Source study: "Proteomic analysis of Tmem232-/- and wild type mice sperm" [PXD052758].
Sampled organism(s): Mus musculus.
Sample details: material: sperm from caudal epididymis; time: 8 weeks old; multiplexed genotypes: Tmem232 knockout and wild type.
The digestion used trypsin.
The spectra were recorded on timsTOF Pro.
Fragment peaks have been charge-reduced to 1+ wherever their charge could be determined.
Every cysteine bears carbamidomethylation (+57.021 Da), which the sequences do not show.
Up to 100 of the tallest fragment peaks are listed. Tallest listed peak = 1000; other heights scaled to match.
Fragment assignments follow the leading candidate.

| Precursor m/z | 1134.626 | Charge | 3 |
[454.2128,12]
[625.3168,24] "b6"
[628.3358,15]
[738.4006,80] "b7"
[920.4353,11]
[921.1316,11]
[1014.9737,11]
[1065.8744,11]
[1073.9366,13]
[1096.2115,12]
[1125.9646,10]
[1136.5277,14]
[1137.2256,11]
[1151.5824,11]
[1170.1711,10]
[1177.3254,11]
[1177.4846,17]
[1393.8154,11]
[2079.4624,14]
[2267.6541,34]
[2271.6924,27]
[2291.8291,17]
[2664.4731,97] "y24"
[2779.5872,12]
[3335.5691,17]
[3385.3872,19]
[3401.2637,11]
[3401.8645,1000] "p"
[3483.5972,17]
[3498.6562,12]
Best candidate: SPTPELIPEPIPEPIPEPIPEPIREPPPPVK (low)